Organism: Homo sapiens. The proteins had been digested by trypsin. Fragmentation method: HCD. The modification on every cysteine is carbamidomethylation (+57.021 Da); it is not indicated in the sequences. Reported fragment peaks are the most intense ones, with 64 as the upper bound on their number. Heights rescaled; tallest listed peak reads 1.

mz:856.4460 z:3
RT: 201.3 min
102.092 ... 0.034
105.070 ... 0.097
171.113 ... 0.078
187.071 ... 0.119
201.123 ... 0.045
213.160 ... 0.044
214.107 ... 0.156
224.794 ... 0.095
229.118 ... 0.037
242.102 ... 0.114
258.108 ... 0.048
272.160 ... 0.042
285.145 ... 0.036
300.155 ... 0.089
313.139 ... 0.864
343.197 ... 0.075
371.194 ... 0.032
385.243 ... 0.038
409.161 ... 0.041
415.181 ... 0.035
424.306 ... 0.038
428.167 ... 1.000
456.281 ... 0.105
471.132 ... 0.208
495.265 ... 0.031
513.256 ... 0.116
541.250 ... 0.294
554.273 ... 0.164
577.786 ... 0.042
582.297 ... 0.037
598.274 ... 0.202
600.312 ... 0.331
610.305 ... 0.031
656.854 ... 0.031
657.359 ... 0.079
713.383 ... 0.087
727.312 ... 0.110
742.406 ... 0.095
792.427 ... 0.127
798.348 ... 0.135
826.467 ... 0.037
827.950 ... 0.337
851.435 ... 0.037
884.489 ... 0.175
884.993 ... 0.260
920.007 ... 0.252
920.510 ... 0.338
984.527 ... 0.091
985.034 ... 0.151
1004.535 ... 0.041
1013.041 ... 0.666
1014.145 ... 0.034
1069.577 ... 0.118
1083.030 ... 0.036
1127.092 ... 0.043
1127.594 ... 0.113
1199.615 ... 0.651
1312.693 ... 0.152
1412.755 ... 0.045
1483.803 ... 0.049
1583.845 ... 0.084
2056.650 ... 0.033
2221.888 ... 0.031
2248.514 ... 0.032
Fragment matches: internal GEA (258.108), internal TAV (272.160), internal IAD (300.155), internal ATAV (343.197), internal LGEA (371.194), internal TAVI (385.243), internal DLGE (415.181), y9²⁺ (600.312), y10²⁺ (656.854), y10²⁺ M+1 (657.359), y13²⁺ (792.427), y14²⁺ (827.950), y15²⁺ (884.489), y15²⁺ M+1 (884.993), y16²⁺ (920.007), y16²⁺ M+1 (920.510), y17²⁺ (984.527), y17²⁺ M+1 (985.034), y18-NH3²⁺ (1004.535), y18²⁺ (1013.041), y19²⁺ (1069.577), y20²⁺ (1127.092), y20²⁺ M+1 (1127.594), y9 (1199.615), y10 (1312.693), y13 (1583.845)
Proposed peptide: EIADLGEALATAVIPQWQKDELR isolated at M+1
Match probability: 90%
Other possibilities: -
Elemental formula: C114H184N30O37; Matched intensity: 48%; Cleavages seen: 10 of 22; Protein match: Alanine--tRNA ligase, cytoplasmic (AARS1, P49588); Residues: 794-816; Order not shown by the fragments: E1-A3, T11-V13, P15-R23